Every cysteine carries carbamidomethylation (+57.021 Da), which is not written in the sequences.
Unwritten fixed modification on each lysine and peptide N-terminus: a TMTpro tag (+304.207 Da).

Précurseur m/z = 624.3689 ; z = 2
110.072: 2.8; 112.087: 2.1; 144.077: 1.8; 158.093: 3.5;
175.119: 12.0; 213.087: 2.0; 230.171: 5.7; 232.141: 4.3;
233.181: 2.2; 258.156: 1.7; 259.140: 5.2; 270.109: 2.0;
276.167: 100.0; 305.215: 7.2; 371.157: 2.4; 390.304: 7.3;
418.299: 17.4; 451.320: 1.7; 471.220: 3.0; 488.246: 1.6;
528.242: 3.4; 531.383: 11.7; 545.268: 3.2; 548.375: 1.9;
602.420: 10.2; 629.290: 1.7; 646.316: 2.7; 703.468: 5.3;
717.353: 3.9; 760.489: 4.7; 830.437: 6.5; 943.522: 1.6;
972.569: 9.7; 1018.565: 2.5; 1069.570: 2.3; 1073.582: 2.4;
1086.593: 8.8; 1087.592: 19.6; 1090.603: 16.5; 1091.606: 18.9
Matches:
#1 LLATGPDTR - 99%
Modifications: only the fixed ones
Formula: C48[13C]7H95N13[15N]2O17
Error: +2.1 ppm
Explained intensity: 71%
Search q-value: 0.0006
Species: Homo sapiens
Order taken from the database: P6-D7
Identified fragments:
175.119 y1
276.167 y2
488.246 y4
545.268 y5
646.316 y6
717.353 y7
830.437 y8
418.299 b1
531.383 b2
602.420 b3
703.468 b4
760.489 b5
972.569 b7
158.093 y1-NH3
258.156 y2-H2O
259.140 y2-NH3
471.220 y4-NH3
528.242 y5-NH3
629.290 y6-NH3
390.304 a1
213.087 PD internal
270.109 GPD internal
371.157 TGPD internal
112.087 imm. R-NH3
305.215 whole tag

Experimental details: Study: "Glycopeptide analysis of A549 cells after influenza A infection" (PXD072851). Sample details: organism: Homo sapiens; influenza A virus; strain: A549; material: cells; fraction: F14. Digestion enzyme: trypsin. Precursors were fragmented using HCD.